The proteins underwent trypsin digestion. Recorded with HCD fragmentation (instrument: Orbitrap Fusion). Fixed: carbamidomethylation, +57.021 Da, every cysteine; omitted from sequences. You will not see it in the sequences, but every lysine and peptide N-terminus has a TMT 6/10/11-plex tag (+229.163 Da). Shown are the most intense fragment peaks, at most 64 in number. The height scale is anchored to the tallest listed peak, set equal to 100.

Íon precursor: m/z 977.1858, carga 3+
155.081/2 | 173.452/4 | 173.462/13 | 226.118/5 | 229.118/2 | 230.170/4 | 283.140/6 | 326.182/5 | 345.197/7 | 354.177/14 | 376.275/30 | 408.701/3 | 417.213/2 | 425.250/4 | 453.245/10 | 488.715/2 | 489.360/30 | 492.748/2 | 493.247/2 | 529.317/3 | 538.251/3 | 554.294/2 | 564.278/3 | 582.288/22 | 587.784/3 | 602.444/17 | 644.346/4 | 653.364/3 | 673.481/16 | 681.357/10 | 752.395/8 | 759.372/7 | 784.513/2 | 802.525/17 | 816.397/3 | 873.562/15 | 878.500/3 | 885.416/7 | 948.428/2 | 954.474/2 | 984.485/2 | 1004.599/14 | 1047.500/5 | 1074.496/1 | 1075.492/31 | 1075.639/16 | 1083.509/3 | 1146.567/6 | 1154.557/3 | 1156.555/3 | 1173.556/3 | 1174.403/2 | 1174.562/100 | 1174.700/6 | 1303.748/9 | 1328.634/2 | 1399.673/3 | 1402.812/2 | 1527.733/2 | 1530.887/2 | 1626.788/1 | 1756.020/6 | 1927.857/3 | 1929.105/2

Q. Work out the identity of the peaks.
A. {"376.275": "y1+ +K", "489.360": "y2+ +I", "602.444": "y3+ +L", "673.481": "y4+ +A", "802.525": "y5+ +E", "873.562": "y6+ +A", "1004.599": "y7+ +M", "1075.639": "y8+ +A", "1174.700": "y9+ +V", "1303.748": "y10+ +E", "1402.812": "y11+ +V", "1530.887": "y13+ +GA", "878.500": "y16++ +PGA", "345.197": "b1+ +N[+0.9840]", "529.317": "b3+ +AI", "644.346": "b4+ +D", "759.372": "b5+ +D", "816.397": "b6+ +G", "1075.492": "b8+ +CV", "1174.562": "b9+ +V", "1328.634": "b11+ +PG", "1399.673": "b12+ +A", "1527.733": "b14+ +GA", "1626.788": "b15+ +V", "784.513": "y5-H2O+", "1156.555": "b9-H2O+", "1047.500": "a8+", "1146.567": "a9+", "155.081": "internal PG", "226.118": "internal PGA", "229.118": "internal ID", "283.140": "internal PGAG", "354.177": "internal PGAGA", "453.245": "internal PGAGAV", "230.170": "whole tag"}

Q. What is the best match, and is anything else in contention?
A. N[+0.9840]AIDDGCVVPGAGAVEVAMAEALIK (very high)